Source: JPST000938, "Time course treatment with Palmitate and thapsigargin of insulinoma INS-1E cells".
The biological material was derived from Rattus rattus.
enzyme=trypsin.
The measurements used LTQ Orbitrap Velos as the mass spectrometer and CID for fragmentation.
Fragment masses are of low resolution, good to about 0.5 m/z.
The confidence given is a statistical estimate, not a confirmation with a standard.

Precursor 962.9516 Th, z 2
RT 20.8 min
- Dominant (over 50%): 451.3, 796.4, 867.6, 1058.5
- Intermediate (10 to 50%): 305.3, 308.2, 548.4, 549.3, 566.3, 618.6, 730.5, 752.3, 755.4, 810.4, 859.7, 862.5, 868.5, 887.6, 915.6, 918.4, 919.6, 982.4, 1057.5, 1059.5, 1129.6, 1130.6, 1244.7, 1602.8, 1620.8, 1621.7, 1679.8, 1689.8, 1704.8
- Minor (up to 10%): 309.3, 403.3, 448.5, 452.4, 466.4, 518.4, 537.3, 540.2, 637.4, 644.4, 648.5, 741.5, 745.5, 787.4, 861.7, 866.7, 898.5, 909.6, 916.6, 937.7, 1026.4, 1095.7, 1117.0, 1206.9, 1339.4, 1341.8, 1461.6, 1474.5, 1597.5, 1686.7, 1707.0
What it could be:
1) [+304.2054]-C[+57.0215]TDDFN[+0.9840]GAQC[+57.0215]K[+304.2054] (confidence 98%)
Mods: an iTRAQ 8-plex tag on the N-terminus, carbamidomethylation on C1, deamidation on N6, carbamidomethylation on C10 and an iTRAQ 8-plex tag on K11 | Mass error: -1.5 ppm | Cleavages seen: 7 of 10 | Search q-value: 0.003 | Measured neutral mass: 1923.889 Da
Fragment annotation:
m/z 451.3: y1
m/z 452.4: y1 13C
m/z 548.4: b2-H2O
m/z 566.3: b2
m/z 796.4: b4
m/z 810.4: y4
m/z 867.6: y5
m/z 868.5: y5 13C
m/z 982.4: y6
m/z 1058.5: b6
m/z 1059.5: b6 13C
m/z 1129.6: y7
m/z 1130.6: y7 13C
m/z 1244.7: y8
m/z 1341.8: y9-H2O
m/z 1474.5: b10